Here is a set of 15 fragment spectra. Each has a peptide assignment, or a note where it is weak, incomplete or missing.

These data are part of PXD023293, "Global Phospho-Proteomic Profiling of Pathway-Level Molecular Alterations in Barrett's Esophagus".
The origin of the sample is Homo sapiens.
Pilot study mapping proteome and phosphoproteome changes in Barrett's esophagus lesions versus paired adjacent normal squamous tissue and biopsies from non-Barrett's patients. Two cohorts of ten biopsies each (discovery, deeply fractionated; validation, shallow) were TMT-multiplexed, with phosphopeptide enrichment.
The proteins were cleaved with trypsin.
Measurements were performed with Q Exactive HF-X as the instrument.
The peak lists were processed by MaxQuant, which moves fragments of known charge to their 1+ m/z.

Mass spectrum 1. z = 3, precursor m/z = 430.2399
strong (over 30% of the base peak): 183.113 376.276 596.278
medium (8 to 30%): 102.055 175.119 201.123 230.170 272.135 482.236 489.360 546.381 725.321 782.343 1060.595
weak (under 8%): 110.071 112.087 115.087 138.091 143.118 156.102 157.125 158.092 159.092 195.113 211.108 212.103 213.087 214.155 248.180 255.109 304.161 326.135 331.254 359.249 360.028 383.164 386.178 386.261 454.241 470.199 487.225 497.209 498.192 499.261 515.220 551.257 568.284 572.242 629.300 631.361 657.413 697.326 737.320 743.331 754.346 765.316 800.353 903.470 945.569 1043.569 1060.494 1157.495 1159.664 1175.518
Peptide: EVDRNEGLK[TMT6plex]
Reliability: 99%
Protein: Ras-related protein Rab-18 (RAB18, Q9NP72)
Annotation: y1 (376.276); b5-H2O (596.278); whole tag (230.170); y3 (546.381); a1 (102.055); y2 (489.360); a2 (201.123); y7 (1060.595); b7-H2O (782.343); b4-H2O (482.236); int DR (272.135); b6-H2O (725.321); y6 (945.569); b2-H2O (211.108); imm(R-NH3) (112.087); y8 (1159.664); int DRNE (515.220); b7 (800.353); y7-NH3 (1043.569); y1-NH3 (359.249); b3-H2O (326.135); int DRN (386.178); b6 (743.331); y4-H2O (657.413)

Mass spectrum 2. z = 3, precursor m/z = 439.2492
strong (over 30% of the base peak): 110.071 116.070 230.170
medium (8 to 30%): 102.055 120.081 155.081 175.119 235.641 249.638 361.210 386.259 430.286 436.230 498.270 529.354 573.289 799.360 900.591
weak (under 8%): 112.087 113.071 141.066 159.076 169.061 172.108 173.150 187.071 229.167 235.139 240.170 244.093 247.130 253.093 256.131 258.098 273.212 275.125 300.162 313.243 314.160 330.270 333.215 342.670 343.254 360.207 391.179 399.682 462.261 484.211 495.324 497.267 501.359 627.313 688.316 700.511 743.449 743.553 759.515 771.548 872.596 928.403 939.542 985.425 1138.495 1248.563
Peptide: [TMT6plex]-LSVVDHFNR
Reliability: 90%
Protein: 26S proteasome non-ATPase regulatory subunit 7 (PSMD7, P51665); Termini: one end was not made by the enzyme
Annotation: imm(H) (110.071); whole tag (230.170); b2 (430.286); y4 (573.289); imm(F) (120.081); y1 (175.119); y3 (436.230); b3 (529.354); b1 (343.254); b5 (743.449); y5 (688.316); a3 (501.359); imm(R-NH3) (112.087)

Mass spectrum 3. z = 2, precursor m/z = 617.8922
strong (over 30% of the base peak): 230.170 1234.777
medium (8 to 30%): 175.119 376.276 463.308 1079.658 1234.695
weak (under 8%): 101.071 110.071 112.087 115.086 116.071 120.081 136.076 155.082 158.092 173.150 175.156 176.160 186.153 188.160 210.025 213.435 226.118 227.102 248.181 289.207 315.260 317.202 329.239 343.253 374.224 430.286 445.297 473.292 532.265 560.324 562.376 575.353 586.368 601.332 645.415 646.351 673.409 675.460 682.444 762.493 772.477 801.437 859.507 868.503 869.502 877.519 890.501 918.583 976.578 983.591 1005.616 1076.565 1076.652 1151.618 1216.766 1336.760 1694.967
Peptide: K[TMT6plex]SDVISK[TMT6plex]
Reliability: 30%
Not ruled out: K[TMT6plex]SDIVSK[TMT6plex] (prob. 15%)
These differ by one swap of neighbours.
Annotation, taking the likeliest candidate: parent (1234.777); whole tag (230.170); y2 (463.308); y1 (376.276); b3 (560.324); b5 (772.477); b2 (445.297); y4 (675.460); b6 (859.507); y6 (877.519)

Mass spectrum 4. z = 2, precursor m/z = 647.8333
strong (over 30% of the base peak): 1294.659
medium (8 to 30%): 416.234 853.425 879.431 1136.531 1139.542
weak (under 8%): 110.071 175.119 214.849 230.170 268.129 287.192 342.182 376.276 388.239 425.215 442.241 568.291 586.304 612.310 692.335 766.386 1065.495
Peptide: [TMT6plex]-GEP[Oxidation]GPP[Oxidation]GPP[Oxidation]GR
Reliability: 70%
Annotation: parent (1294.659); y9 (879.431); b2 (416.234); b7 (853.425); whole tag (230.170); a2 (388.239); b4 (586.304); y1 (175.119); y4-NH3 (425.215); b1 (287.192); y4 (442.241); y6 (612.310); int P[Oxidation]GP (268.129); y8 (766.386); y7-NH3 (692.335); b4-H2O (568.291)

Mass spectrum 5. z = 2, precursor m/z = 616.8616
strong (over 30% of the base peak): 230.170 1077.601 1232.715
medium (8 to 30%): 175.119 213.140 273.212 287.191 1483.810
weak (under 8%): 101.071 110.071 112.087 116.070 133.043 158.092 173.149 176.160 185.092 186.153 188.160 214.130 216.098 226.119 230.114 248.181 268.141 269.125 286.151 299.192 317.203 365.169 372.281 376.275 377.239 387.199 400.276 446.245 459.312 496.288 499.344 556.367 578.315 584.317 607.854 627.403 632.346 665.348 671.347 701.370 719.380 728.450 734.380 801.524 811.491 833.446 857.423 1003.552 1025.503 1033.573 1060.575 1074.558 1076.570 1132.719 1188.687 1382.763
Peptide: [TMT6plex]-GIVGATTTQR
Reliability: 99%
Protein: Periostin (POSTN, Q15063); Termini: one end was not made by the enzyme
Annotation: parent (1232.715); whole tag (230.170); y1 (175.119); b1 (287.191); b5 (627.403); b2 (400.276); y7 (734.380); y8 (833.446); a2 (372.281); b3 (499.344); y2-NH3 (286.151); b4 (556.367); b6 (728.450); y1-NH3 (158.092); imm(Q) (101.071); parent-H2O(2+) (607.854); imm(R-NH3) (112.087); int GAT (230.114); b7-H2O (811.491); y3-NH3 (387.199)

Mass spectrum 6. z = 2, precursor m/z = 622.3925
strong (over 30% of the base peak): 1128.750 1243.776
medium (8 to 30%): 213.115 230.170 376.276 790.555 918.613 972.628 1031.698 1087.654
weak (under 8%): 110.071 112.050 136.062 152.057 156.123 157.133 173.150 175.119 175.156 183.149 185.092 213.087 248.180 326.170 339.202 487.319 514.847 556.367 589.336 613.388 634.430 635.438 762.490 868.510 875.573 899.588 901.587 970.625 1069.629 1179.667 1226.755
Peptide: DPLQGK[TMT6plex]K[TMT6plex]
Reliability: 98%
Protein: Four and a half LIM domains protein 1 (FHL1, Q13642)
Annotation: y6 (1128.750); parent (1243.776); whole tag (230.170); y4 (918.613); y3 (790.555); y5 (1031.698); y1 (376.276); y4-NH3 (901.587); b2 (213.087); a2 (185.092); parent-H2O(2+) (613.388); y6-NH3(2+) (556.367); b3 (326.170); b6 (868.510); int PLQ (339.202)

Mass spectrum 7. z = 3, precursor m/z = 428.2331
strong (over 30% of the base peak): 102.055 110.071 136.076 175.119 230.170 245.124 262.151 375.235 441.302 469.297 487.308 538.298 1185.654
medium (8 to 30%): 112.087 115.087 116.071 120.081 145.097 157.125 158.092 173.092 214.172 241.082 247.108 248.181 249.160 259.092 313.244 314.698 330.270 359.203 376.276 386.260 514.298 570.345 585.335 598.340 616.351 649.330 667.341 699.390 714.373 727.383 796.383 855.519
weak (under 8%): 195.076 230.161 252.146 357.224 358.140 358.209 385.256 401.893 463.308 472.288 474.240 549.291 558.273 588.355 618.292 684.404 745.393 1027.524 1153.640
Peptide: EK[TMT6plex]EEYISR
Reliability: 99%
Protein: Golgin subfamily A member 2 (GOLGA2, Q08379)
Annotation: whole tag (230.170); y2 (262.151); imm(Y) (136.076); a1 (102.055); y1 (175.119); y4 (538.298); y3 (375.235); b2-H2O (469.297); b2 (487.308); y2-NH3 (245.124); b3-H2O (598.340); y1-NH3 (158.092); b3 (616.351); y5 (667.341); int EE-H2O (241.082); y5-H2O (649.330); b4-H2O (727.383); imm(R-NH3) (112.087); y6 (796.383); int EE (259.092); y7 (1153.640); b4 (745.393); a3 (588.355); y3-H2O (357.224); y3-NH3 (358.209)

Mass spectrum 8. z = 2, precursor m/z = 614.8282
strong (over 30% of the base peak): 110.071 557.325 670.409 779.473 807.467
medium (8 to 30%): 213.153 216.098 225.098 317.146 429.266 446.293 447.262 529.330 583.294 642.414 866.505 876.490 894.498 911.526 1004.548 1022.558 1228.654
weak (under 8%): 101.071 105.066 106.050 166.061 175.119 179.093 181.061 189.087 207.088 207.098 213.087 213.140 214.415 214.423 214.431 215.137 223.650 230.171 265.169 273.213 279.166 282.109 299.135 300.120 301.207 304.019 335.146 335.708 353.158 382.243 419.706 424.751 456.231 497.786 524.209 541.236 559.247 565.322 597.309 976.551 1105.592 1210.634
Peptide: [TMT6plex]-AQQIHSQTS
Reliability: 99%
Protein: Desmoplakin (DSP, P15924); Termini: one end was not made by the enzyme
Annotation: b3 (557.325); b4 (670.409); imm(H) (110.071); b5 (807.467); a5 (779.473); a4 (642.414); b6-H2O (876.490); b6 (894.498); b2 (429.266); int SQ (216.098); a3 (529.330); a6 (866.505); int HS (225.098); b7-H2O (1004.548); parent (1228.654); b7 (1022.558); y3-H2O (317.146); whole tag (230.171); b1 (301.207); y2 (207.098); int HS-H2O (207.088); imm(Q) (101.071); b8-H2O (1105.592); y5 (559.247); y1 (106.050); y2-H2O (189.087); int HSQ (353.158); y5-H2O (541.236); int HSQ-H2O (335.146); a1 (273.213)

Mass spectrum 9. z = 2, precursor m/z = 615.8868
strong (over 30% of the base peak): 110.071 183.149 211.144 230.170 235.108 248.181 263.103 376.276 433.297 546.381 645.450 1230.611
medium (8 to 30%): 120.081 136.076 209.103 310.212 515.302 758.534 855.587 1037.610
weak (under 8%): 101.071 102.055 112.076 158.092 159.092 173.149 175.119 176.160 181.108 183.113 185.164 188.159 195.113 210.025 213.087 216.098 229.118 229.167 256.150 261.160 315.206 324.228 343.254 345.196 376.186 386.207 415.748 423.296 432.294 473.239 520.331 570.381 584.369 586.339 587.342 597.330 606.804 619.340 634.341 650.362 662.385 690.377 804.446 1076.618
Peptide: DFLPLVLGK[TMT6plex]
Reliability: 99%
Protein: Eosinophil peroxidase (EPX, P11678)
Annotation: y2 (433.297); y3 (546.381); whole tag (230.170); int LP (211.144); a2 (235.108); int LP-CO (183.149); y4 (645.450); y1 (376.276); b2 (263.103); y6 (855.587); imm(F) (120.081); int PLV (310.212); y5 (758.534); b4 (473.239); int FL (261.160); b3 (376.186); int LPLV (423.296); int LPL (324.228)

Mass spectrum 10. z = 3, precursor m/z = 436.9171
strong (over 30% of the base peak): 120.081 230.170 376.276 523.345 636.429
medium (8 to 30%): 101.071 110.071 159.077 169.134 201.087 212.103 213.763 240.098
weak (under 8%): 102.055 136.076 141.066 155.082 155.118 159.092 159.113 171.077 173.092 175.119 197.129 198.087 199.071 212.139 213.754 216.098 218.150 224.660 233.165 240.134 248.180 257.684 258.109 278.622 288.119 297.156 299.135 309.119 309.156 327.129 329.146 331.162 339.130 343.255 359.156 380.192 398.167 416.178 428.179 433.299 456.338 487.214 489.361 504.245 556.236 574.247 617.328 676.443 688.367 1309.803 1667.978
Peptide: ASAEQSVLFK[TMT6plex]
Reliability: 99%
Protein: Beta/gamma crystallin domain-containing protein 1 (CRYBG1, Q9Y4K1)
Annotation: y2 (523.345); y1 (376.276); imm(F) (120.081); whole tag (230.170); y3 (636.429); b2 (159.077); int AE (201.087); b3-H2O (212.103); int EQ-H2O (240.098); imm(Q) (101.071); int QS-H2O (198.087); int EQ (258.109); b4 (359.156); imm(E) (102.055); int AEQ (329.146); int SAE (288.119); b6 (574.247); b6-H2O (556.236); int SAEQ (416.178); int AE-CO (173.092); int QS (216.098); b2-H2O (141.066); a4 (331.162); b5 (487.214)

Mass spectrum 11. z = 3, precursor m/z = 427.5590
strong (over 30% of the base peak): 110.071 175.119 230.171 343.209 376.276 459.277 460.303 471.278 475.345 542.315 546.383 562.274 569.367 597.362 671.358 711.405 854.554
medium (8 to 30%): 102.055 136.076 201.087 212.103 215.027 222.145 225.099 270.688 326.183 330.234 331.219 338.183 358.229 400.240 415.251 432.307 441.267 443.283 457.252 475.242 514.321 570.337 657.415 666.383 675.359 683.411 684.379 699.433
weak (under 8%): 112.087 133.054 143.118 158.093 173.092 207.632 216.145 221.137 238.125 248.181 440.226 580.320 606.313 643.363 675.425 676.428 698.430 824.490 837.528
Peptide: [TMT6plex]-QTM[Oxidation]LSHYR
Reliability: 99%
Protein: Tripartite motif-containing protein 29 (TRIM29, Q14134)
Annotation: imm(H) (110.071); whole tag (230.171); b3-CH4SO (542.315); y1 (175.119); y4 (562.274); b2 (459.277); y2 (338.183); y3 (475.242); b1 (358.229); imm(Y) (136.076); y5 (675.359); b2-H2O (441.267); a1 (330.234); y3(2+) (238.125); y1-NH3 (158.093); imm(R-NH3) (112.087); b3 (606.313)

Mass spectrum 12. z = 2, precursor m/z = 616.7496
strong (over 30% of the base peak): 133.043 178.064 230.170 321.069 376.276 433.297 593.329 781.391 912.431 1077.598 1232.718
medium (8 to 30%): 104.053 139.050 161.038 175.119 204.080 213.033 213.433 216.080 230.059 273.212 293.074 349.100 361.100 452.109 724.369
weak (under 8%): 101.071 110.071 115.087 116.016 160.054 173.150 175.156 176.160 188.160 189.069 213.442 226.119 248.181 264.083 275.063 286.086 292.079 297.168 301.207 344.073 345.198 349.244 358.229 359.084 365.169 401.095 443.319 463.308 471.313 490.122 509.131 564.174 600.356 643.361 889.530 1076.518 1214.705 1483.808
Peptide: C[Carbamidomethyl]C[Carbamidomethyl]MGMC[Carbamidomethyl]GK[TMT6plex]
Reliability: 99%
Protein: Antileukoproteinase (SLPI, P03973)
Annotation: y3 (593.329); whole tag (230.170); y5 (781.391); b2 (321.069); y2 (433.297); a1 (133.043); y6 (912.431); y1 (376.276); y4 (724.369); a2 (293.074); int C[Carbamidomethyl]MG (349.100); b3 (452.109); imm(M) (104.053); b4 (509.131); int C[Carbamidomethyl]M-CO (264.083); int C[Carbamidomethyl]M (292.079); int MG (189.069)

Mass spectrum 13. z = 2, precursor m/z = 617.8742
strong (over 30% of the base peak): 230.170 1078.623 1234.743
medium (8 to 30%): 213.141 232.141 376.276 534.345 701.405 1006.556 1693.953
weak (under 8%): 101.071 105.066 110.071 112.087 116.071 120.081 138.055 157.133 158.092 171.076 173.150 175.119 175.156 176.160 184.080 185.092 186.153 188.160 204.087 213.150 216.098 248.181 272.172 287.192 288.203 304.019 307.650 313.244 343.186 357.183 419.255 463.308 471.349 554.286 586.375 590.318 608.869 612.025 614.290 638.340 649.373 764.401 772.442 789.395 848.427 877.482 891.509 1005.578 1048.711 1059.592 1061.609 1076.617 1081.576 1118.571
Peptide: K[TMT6plex]LDDASK[TMT6plex]
Reliability: 90%
Protein: Protein transport protein Sec31A (SEC31A, O94979)
Annotation: parent (1234.743); whole tag (230.170); b4 (701.405); y3 (534.345); y1 (376.276); b3 (586.375); y4 (649.373); y2 (463.308); y6 (877.482); y5 (764.401); b5 (772.442); parent-H2O(2+) (608.869); b2 (471.349)

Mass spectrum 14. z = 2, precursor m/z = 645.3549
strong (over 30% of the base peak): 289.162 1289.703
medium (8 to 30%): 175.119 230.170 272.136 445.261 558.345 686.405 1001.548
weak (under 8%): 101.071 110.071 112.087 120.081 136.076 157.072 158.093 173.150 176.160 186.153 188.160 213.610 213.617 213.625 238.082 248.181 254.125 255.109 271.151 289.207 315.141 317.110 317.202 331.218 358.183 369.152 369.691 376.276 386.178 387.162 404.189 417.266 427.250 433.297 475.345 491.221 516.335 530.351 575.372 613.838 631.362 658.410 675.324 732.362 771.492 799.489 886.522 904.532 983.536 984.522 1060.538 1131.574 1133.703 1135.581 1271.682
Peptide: [TMT6plex]-SQLQISN[Deamidated]NR
Reliability: 99%
Protein: Desmoplakin (DSP, P15924)
Annotation: y2 (289.162); parent (1289.703); whole tag (230.170); b4 (686.405); y2-NH3 (272.136); b7 (1001.548); y1 (175.119); b3 (558.345); b2 (445.261); b5 (799.489); b1 (317.202); y3 (404.189); b6 (886.522); a4 (658.410); a3 (530.351); a2 (417.266); imm(R-NH3) (112.087); y3-H2O (386.178); y1-NH3 (158.093); a1 (289.207); y3-NH3 (387.162); a5 (771.492); b2-H2O (427.250); y4 (491.221); b7-NH3 (984.522); b7-H2O (983.536); y2-H2O (271.151); int SN[Deamidated]N (317.110); imm(Q) (101.071); y6 (732.362)

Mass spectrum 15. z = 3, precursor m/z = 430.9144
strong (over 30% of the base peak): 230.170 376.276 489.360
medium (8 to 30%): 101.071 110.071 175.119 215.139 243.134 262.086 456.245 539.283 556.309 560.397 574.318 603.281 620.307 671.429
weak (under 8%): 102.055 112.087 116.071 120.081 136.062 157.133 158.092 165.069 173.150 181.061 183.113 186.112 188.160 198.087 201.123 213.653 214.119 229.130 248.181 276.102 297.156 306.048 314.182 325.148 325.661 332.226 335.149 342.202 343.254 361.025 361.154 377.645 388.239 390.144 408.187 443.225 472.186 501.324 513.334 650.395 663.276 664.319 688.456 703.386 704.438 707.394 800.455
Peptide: LEVNM[Oxidation]QALK[TMT6plex]
Reliability: 99%
Protein: Myosin-11 (MYH11, P35749)
Annotation: y1 (376.276); y2 (489.360); whole tag (230.170); b2 (243.134); a2 (215.139); y3 (560.397); b5 (603.281); b4 (456.245); b5-CH4SO (539.283); y4-NH3 (671.429); imm(Q) (101.071); int NM[Oxidation] (262.086); b3 (342.202); int VN (214.119); imm(E) (102.055); int VNM[Oxidation] (361.154); int M[Oxidation]Q (276.102); int NM[Oxidation]Q (390.144); y4 (688.456)